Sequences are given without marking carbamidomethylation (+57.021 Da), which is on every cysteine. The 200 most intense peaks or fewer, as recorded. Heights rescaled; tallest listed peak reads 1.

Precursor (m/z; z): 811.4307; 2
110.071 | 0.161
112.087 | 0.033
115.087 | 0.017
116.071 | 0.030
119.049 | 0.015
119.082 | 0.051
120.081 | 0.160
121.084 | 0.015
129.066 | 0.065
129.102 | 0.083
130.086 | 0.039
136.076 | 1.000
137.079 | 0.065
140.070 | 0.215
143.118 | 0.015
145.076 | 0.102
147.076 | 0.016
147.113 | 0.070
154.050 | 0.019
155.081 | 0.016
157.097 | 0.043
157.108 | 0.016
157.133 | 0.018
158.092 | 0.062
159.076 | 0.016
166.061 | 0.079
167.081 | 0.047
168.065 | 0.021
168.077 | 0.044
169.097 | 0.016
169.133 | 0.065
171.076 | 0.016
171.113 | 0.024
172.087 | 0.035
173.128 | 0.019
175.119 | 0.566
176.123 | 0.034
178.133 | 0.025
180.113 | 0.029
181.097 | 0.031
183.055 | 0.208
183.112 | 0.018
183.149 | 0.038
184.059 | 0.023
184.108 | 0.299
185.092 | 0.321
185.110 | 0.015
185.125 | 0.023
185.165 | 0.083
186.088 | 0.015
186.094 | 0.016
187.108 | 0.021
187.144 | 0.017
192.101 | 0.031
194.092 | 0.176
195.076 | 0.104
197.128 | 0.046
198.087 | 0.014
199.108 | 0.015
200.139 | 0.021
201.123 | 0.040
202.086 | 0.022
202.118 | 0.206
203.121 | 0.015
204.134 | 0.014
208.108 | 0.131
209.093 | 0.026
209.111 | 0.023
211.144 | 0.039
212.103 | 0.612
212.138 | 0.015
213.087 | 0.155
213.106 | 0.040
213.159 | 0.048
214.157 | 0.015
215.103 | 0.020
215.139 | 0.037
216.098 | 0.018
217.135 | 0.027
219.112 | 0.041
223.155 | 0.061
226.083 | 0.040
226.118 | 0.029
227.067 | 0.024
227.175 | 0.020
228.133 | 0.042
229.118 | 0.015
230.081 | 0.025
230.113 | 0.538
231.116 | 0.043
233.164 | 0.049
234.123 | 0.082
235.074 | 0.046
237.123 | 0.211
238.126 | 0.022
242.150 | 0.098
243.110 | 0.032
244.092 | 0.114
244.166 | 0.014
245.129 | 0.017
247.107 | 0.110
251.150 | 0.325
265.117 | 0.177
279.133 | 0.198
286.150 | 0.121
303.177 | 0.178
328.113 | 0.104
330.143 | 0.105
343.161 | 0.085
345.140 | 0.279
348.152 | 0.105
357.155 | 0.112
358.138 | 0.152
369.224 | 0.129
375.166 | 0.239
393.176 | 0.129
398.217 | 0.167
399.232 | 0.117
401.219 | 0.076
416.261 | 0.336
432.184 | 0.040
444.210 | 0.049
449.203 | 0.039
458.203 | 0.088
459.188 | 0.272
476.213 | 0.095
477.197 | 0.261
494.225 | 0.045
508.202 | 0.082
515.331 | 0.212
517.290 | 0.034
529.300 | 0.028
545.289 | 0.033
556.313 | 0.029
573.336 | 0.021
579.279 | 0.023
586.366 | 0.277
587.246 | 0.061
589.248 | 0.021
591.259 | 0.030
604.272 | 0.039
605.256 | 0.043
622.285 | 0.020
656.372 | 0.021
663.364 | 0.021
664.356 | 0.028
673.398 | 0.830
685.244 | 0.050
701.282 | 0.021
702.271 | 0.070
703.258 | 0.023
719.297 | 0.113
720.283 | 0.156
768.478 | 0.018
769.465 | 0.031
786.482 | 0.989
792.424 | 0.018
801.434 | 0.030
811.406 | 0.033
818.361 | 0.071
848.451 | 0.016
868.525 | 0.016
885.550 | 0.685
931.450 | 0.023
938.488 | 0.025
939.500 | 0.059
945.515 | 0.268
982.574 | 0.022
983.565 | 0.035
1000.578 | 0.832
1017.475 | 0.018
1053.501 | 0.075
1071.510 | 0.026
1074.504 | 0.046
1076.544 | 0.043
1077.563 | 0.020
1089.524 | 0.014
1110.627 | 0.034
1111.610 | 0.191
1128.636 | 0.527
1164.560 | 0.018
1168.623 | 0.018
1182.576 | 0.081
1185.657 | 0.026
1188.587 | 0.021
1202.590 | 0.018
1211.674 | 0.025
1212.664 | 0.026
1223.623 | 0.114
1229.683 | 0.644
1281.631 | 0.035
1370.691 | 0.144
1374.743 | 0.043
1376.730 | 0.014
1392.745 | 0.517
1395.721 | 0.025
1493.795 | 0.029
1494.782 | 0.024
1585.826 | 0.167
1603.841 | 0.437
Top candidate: QTYTQDVLSAVLQR - very strong, 99%
Modifications: none; Chemical formula: C70H116N20O24; Calculated mass: 1620.8471 Da; Mass error: -0.2 ppm; Cleavages seen: 13 of 13; Precursor neutral mass: 1620.847 Da
Assignments: immonium Y 136.076, y7 786.482, y9 1000.578, y6 673.398, y8 885.550, y11 1229.683, b2-H2O 212.103, y1 175.119, b2 230.113, y10 1128.636, y12 1392.745, y3 416.261, internal-TQD 345.140, y5 586.366, b4-NH3 477.197, b3-H2O 375.166, y4 515.331, internal-TY-CO 237.123, a2 202.118, y10-NH3 1111.610, y2 303.177, internal-TY 265.117, b6-NH3 720.283, b2-NH3 213.087, b3 393.176, y2-NH3 286.150, y3-NH3 399.232, internal-QD 244.092, b6-H2O 719.297, internal-TY-H2O 247.107, internal-LQ 242.150, b4-H2O 476.213, internal-QDV 343.161, internal-VL-CO 185.165, internal-YTQD 508.202, b7-H2O 818.361, immonium Y iso1 137.079, y1-NH3 158.092, internal-TQDV 444.210, internal-VL 213.159, b4 494.225, b5-NH3 605.256, y12-H2O 1374.743, b2 iso1 231.116, b2-H2O iso1 213.106, internal-LS 201.123, b5-H2O 604.272, y10-H2O 1110.627, y1 iso1 176.123, immonium R-NH3 112.087, y13 1493.795, y10-NH3++ 556.313, y11-NH3 1212.664, y11-H2O 1211.674, internal-AV 171.113, b8-H2O 931.450, internal-TY-CO iso1 238.126, y9-H2O 982.574, y6-NH3 656.372, b11-H2O 1188.587, internal-DV-CO 187.108, internal-DV 215.103, b5 622.285, internal-LS-CO 173.128, internal-QD-CO 216.098, internal-LS-H2O 183.112, y7-H2O 768.478, internal-SA 159.076, y1-H2O 157.108, y8-NH3 868.525, internal-AV-CO 143.118, a2 iso1 203.121, internal-LQ-CO 214.157, b10-H2O 1089.524

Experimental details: The study covers Spodoptera frugiperda and Trichoplusia ni. The sample: strain: Sf21; material: cells; extract: tryptic peptides, high pH reversed-phase prefractionated; method: MaxQuant Andromeda peak list, HCD FTMS. The digest was prepared with trypsin. Peaks come from MaxQuant's processed lists, in which most multiply charged fragments are given as 1+.